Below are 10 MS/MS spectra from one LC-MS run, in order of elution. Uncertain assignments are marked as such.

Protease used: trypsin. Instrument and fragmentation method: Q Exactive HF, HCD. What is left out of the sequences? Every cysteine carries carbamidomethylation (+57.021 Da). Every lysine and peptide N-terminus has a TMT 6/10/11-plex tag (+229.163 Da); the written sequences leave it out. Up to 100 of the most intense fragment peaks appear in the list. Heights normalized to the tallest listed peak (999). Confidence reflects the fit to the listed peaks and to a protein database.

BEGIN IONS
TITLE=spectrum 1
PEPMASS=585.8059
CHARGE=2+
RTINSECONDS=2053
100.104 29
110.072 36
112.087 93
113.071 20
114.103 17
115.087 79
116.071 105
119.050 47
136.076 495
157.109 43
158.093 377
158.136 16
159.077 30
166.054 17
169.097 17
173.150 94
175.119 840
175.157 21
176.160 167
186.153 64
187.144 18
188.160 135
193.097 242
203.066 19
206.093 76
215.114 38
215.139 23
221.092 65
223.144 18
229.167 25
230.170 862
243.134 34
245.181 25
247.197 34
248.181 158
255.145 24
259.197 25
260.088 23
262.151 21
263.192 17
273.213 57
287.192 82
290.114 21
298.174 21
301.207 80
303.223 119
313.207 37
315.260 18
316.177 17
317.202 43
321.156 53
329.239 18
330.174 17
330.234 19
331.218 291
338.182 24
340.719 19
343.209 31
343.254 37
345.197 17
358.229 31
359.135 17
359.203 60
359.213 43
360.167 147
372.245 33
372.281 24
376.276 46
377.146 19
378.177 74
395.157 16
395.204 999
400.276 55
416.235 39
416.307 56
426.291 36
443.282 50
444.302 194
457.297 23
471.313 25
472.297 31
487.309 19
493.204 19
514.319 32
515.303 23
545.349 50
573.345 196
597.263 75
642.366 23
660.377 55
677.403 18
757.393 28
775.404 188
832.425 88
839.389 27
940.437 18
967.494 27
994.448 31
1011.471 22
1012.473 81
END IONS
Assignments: y1 175.12, y2 338.18, y3 395.20, y5 597.26, y7 839.39, b1 331.22, b2 444.30, b3 573.35, b4 660.38, b5 775.40, b6 832.43, y1-H2O 157.11, y1-NH3 158.09, y2-NH3 321.16, y3-NH3 378.18, y4-NH3 493.20, b2-H2O 426.29, b4-H2O 642.37, b5-H2O 757.39, a1 303.22, a2 416.31, a3 545.35, int GY-CO 193.10, int SD 203.07, int LE-CO 215.14, int GY 221.09, int LE 243.13, int SDG 260.09, Imm-R-NH3 112.09, Imm-Y 136.08, tag ion 230.17
Candidate: TLESDGYR at M+1 (99%)
Mods: only the fixed ones | Matched intensity: 67% | Neutral mass: 1169.597 Da (M+1 peak) | Order not shown by the fragments: none

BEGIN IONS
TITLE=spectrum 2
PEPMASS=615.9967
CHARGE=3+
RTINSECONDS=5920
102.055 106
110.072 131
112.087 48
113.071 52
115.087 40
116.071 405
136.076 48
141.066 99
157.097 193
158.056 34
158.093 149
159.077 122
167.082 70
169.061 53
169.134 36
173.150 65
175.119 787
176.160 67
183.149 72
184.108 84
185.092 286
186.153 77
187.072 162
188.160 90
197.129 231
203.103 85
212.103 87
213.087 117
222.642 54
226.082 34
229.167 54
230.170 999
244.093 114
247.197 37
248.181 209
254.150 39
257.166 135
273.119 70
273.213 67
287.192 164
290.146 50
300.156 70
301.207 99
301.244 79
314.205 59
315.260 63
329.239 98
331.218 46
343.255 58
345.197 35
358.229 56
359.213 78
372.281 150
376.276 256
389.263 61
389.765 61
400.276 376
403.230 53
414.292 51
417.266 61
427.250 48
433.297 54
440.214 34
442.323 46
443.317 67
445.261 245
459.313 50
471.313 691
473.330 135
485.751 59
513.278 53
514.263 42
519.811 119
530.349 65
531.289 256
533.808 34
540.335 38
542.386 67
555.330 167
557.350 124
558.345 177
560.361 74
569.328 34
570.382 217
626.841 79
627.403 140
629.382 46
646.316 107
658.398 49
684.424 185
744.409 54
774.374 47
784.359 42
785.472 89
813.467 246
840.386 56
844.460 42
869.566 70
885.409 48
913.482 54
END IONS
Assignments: y1 175.12, y2 290.15, y3 403.23, y4 531.29, b1 287.19, b2 400.28, b3 471.31, b4 570.38, b5 627.40, b6 684.42, b7 813.47, y1-NH3 158.09, y2-NH3 273.12, y4-H2O 513.28, y4-NH3 514.26, a2 372.28, a3 443.32, a4 542.39, a7 785.47, int GGE-H2O 226.08, int GGE 244.09, int GEL 300.16, Imm-E 102.06, Imm-R-NH3 112.09, tag ion 230.17
Candidate: GLAVGGELMGAEQIDR at M+1 (99%)
Mods: only the fixed ones | Matched intensity: 44% | Neutral mass: 1844.968 Da (M+1 peak) | Order not shown by the fragments: L8-E12

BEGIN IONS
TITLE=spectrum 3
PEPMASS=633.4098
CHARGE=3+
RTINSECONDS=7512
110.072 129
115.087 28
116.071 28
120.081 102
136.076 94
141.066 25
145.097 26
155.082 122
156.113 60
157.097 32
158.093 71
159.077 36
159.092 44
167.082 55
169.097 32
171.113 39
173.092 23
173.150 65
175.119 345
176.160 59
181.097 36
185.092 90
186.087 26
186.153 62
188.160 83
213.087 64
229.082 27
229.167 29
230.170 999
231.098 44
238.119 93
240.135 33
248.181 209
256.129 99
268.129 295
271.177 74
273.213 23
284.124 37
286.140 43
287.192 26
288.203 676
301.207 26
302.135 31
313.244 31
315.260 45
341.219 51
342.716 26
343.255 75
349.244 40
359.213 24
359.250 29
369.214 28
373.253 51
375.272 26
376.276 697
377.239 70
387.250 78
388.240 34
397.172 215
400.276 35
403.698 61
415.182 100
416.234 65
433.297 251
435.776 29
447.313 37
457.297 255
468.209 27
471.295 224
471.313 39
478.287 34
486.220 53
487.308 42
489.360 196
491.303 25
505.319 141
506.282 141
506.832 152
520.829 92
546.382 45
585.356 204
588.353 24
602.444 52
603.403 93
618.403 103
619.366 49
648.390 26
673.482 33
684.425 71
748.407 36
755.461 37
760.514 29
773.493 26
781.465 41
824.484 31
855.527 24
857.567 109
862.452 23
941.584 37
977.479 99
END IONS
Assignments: y1 376.28, y2 489.36, y3 602.44, y4 673.48, y5 760.51, y6 857.57, b1 287.19, b2 416.23, b3 773.49, b3++ 387.25, b4++ 435.78, b5 941.58, b5++ 471.30, b6++ 520.83, b9++ 648.39, y1-NH3 359.25, a2 388.24, tag ion 230.17
Candidate: GEKPAVPSAILK at M+1 (99%)
Mods: only the fixed ones | Matched intensity: 30% | Neutral mass: 1897.208 Da (M+1 peak) | Order not shown by the fragments: none

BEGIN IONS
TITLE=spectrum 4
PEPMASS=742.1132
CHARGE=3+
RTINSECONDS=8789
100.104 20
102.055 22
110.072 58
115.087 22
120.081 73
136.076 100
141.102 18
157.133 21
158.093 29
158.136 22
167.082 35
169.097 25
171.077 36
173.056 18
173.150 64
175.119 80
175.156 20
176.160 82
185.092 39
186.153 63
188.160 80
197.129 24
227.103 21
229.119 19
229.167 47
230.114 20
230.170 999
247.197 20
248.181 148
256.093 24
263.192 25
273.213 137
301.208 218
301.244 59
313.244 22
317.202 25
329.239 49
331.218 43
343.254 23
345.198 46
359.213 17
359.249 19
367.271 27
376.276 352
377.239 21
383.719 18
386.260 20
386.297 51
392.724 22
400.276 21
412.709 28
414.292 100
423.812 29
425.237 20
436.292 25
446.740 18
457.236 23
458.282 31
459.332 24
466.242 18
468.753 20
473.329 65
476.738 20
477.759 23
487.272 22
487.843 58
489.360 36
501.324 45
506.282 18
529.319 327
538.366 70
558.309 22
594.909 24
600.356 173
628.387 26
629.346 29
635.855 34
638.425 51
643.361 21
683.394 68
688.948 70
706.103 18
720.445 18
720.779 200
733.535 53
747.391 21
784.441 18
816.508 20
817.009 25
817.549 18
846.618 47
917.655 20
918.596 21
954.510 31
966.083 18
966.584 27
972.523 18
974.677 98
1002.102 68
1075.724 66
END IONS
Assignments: y1 376.28, y2 733.54, y2++ 367.27, y3 846.62, y3++ 423.81, y4 917.66, y4++ 459.33, y5 974.68, y5++ 487.84, y6 1075.72, y6++ 538.37, y7++ 594.91, y8++ 638.43, b1 301.21, b2 414.29, b3 529.32, b4 600.36, y1-NH3 359.25, a1 273.21, a2 386.30, a3 501.32, int TGA 230.11, tag ion 230.17
Candidate: ALDAMTNSITGALKK at M+3 (60%); alternatively ALDAMTN(+0.98)SITGALKK at M+2 (40%)
A deamidated peptide is hard to tell from a heavier isotope of the unmodified one.
Neutral mass: 2223.318 Da (M+3 peak)

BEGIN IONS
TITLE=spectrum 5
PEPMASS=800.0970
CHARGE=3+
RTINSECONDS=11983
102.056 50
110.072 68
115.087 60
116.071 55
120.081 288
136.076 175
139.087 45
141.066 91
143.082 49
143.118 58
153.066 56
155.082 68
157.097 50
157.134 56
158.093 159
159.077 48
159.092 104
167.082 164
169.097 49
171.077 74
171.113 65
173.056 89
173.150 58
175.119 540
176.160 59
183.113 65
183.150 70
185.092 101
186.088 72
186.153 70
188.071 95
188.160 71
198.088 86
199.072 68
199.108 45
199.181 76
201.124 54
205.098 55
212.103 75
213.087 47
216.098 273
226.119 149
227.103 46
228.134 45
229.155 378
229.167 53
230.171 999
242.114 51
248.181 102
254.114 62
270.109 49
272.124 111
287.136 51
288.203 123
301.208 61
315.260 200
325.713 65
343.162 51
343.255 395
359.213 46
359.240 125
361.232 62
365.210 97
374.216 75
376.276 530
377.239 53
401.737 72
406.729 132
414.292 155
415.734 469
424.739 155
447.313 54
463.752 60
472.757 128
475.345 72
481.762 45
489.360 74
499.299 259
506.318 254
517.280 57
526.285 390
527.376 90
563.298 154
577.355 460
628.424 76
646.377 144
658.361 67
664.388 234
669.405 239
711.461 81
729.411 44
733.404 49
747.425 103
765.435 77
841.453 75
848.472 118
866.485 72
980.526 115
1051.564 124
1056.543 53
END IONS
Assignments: y1 175.12, y2 288.20, y3 359.24, y5 563.30, y7 733.40, b1 343.26, b2 506.32, b3 577.36, b4 664.39, b5 765.44, b6 866.49, b7 980.53, b8 1051.56, y1-NH3 158.09, y5-CH4SO 499.30, y7-CH4SO 669.41, y9-CH4SO 841.45, y11-CH4SO 1056.54, b4-H2O 646.38, b5-H2O 747.43, b6-H2O 848.47, a1 315.26, int GIG 228.13, int TNA 287.14, int GDGI 343.16, Imm-Y 136.08, tag ion 230.17
Candidate: IYASTTNALINTGDGIGM(+15.99)ALR at M+1 (99%)
Mods: oxidation on M18 | Matched intensity: 43% | Neutral mass: 2397.269 Da (M+1 peak) | Order not shown by the fragments: L9-D14, G15-I16, G17-M18

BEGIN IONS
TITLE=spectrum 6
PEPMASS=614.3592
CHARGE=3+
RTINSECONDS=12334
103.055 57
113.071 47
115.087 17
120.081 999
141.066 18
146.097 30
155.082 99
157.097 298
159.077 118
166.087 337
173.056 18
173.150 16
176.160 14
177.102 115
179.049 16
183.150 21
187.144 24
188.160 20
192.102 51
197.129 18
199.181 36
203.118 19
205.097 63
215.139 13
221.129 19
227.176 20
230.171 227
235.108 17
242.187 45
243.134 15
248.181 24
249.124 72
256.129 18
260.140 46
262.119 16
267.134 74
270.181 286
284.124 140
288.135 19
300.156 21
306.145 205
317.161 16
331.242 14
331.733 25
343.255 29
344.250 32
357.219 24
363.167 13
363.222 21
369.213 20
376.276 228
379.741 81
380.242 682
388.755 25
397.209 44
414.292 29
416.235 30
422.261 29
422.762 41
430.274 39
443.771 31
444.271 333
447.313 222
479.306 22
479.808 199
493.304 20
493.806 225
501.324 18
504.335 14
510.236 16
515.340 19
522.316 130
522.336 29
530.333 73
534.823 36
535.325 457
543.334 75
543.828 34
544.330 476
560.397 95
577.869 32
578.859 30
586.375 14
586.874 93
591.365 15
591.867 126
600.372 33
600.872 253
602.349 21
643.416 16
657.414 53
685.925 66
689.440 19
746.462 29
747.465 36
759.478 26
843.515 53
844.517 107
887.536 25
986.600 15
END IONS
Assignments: y1 166.09, y2 267.13, b3 759.48, b3++ 380.24, b4 887.54, b4++ 444.27, b5 986.60, b5++ 493.81, b6++ 544.33, b7++ 600.87, b8++ 657.41, b9++ 685.93, y2-H2O 249.12, y3-H2O 306.15, y5-H2O 510.24, b6-H2O++ 535.33, b7-H2O++ 591.87, int GT-H2O 141.07, int GT 159.08, int GD 173.06, int GF-CO 177.10, int TL-CO 187.14, int TL-H2O 197.13, int LI-CO 199.18, int GF 205.10, int TL 215.14, int LI 227.18, int GFG 262.12, int GFGT 363.17, Imm-F 120.08, tag ion 230.17
Candidate: KGDQVTLIGFGTF (99%)
Mods: only the fixed ones | Matched intensity: 59% | Neutral mass: 1840.056 Da | Order not shown by the fragments: K1-D3, F10-G11

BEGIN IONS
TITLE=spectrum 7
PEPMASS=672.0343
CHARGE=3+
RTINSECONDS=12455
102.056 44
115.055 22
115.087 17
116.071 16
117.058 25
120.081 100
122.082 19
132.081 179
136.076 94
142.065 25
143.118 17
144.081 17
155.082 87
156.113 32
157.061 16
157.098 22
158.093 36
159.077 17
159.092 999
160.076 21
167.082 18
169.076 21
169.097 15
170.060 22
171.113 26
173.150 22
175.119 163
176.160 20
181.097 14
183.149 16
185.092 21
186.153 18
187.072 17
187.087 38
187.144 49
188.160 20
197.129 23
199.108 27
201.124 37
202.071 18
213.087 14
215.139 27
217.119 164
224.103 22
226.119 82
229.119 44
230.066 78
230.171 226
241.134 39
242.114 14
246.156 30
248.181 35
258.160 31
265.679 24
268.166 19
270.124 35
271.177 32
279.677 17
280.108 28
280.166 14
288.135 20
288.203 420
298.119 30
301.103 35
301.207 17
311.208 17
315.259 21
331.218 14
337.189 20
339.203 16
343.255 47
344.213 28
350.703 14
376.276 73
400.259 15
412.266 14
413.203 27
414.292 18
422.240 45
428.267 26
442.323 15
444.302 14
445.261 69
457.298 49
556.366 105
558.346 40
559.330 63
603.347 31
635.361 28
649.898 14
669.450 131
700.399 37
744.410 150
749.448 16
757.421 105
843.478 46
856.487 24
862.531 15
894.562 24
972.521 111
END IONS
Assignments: y1 175.12, y2 288.20, y6 700.40, y6++ 350.70, y7 757.42, y8 856.49, b1 344.21, b2 445.26, b3 558.35, b5 744.41, b6 843.48, b7 972.52, y1-NH3 158.09, y2-NH3 271.18, int AV-CO 143.12, int VG 157.10, int DA-CO 159.08, int AV 171.11, int P(+15.99)A 185.09, int DA 187.07, int TI-CO 187.14, int TI-H2O 197.13, int ID-CO 201.12, int TI 215.14, int ID 229.12, int GP(+15.99)A 242.11, int P(+15.99)ALD 413.20, Imm-E 102.06, Imm-W 159.09, tag ion 230.17
Candidate: NTIDAVEWVGP(+15.99)ALDLR (45%)
Neutral mass: 2013.081 Da

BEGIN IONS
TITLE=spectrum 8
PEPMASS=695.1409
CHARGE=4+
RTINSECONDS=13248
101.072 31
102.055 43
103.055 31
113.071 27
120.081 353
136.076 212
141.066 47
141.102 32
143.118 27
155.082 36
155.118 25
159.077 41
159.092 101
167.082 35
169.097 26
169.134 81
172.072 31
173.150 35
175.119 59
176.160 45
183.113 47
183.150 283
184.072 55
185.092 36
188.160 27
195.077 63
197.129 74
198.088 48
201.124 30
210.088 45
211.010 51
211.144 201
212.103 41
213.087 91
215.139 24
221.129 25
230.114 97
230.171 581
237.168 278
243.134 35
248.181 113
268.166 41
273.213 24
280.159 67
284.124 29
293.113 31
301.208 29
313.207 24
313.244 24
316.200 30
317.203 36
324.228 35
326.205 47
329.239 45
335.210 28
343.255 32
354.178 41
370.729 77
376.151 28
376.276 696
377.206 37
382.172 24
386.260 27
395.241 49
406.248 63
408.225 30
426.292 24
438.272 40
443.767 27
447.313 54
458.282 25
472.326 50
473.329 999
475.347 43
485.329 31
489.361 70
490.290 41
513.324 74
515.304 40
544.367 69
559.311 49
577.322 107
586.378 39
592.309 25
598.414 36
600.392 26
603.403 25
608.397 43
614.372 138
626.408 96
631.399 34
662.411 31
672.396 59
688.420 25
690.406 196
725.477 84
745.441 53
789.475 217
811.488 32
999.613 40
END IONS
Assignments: y1 376.28, y2 473.33, y2++ 237.17, y3 544.37, y4 631.40, y4++ 316.20, y5 688.42, y6 745.44, b1 377.21, b2 490.29, b3 577.32, b4 690.41, b5 789.48, b7 999.61, y4-NH3 614.37, b2-CH4SO 426.29, b3-CH4SO 513.32, b3-H2O 559.31, b4-CH4SO 626.41, b4-H2O 672.40, b5-CH4SO 725.48, a4 662.41, int TG-H2O 141.07, int AP-CO 141.10, int TG 159.08, int AP 169.10, int VP-CO 169.13, int NG 172.07, int LS-H2O 183.11, int PL-CO 183.15, int VP 197.13, int LS 201.12, int PL 211.14, int TGA-H2O 212.10, int TGA 230.11, int YE 293.11, int PLL 324.23, int PLLN 438.27, Imm-E 102.06, Imm-Y 136.08, tag ion 230.17
Candidate: M(+15.99)LSIVPLLNGGGLYETGAGGSAPK at M+1 (95%)
Mods: oxidation on M1 | Matched intensity: 66% | Neutral mass: 2776.534 Da (M+1 peak) | Order not shown by the fragments: P6-L7, L8-A18

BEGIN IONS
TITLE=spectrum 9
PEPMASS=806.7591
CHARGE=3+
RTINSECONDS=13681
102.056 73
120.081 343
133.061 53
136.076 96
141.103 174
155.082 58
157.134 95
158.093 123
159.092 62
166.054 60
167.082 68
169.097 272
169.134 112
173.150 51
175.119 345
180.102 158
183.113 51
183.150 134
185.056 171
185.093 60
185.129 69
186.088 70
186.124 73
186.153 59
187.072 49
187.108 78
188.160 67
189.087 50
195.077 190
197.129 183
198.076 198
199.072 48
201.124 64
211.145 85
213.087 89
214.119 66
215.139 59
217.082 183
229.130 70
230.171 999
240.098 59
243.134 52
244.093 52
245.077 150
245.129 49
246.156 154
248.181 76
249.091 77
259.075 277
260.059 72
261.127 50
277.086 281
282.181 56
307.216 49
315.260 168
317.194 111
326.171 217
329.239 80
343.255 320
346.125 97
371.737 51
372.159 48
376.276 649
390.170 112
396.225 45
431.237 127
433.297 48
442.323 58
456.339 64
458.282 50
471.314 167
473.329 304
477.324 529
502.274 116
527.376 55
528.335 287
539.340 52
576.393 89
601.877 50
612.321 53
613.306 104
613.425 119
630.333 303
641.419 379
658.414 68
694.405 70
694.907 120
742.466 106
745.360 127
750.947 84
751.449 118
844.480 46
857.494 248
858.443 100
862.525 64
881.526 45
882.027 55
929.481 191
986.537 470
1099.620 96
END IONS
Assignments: y1 175.12, y2 246.16, y3 317.19, y4 431.24, y5 502.27, y6 630.33, b1 343.26, b2 471.31, b3 528.34, b4 641.42, b5 742.47, b6 857.49, b7 986.54, b8 1099.62, y1-NH3 158.09, y2-NH3 229.13, y6-NH3 613.31, a1 315.26, a4 613.43, int TDE 346.13, Imm-E 102.06, tag ion 230.17
Candidate: IQGITDEIMEIALEQANAAR at M+3 (90%)
Mods: only the fixed ones | Matched intensity: 37% | Neutral mass: 2417.255 Da (M+3 peak) | Order not shown by the fragments: M9-E14

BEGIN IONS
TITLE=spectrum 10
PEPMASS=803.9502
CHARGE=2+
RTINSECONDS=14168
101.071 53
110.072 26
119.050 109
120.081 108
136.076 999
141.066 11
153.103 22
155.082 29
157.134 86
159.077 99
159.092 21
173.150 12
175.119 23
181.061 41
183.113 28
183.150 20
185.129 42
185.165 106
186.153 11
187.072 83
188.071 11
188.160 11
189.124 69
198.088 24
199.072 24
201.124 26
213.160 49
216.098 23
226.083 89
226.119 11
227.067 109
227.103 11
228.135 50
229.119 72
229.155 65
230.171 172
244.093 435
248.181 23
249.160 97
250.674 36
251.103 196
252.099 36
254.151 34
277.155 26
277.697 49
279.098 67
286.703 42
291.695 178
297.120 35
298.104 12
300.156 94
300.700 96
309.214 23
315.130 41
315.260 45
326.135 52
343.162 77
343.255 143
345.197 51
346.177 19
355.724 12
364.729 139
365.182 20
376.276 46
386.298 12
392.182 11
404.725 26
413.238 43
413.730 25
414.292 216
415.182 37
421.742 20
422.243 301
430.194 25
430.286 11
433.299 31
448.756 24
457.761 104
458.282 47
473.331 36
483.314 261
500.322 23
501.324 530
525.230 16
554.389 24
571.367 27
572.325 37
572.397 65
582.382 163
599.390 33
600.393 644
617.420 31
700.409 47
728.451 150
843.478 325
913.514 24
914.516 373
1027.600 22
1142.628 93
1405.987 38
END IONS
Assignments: y2 189.12, b1 343.26, b3 501.32, b4 600.39, b5 728.45, b6 843.48, b7 914.52, b8 1027.60, b9 1142.63, b3-H2O 483.31, b4-H2O 582.38, a1 315.26, a3 473.33, a4 572.40, int GT-H2O 141.07, int AI-CO 157.13, int GT 159.08, int TV-H2O 183.11, int AI 185.13, int IV-CO 185.17, int DA 187.07, int TV 201.12, int IV 213.16, int QD-CO 216.10, int VQ 228.14, int ID 229.12, int QD 244.09, int YI-CO 249.16, int DY-CO 251.10, int YI 277.16, int DY 279.10, int DAI 300.16, int QDA 315.13, int VQD 343.16, int IDY 392.18, int DAID 415.18, Imm-Q 101.07, Imm-Y 136.08, tag ion 230.17
Candidate: LGTVQDAIDYIVA (99%)
Mods: only the fixed ones | Matched intensity: 67% | Neutral mass: 1605.886 Da | Order not shown by the fragments: G2-T3, Y10-I11, V12-A13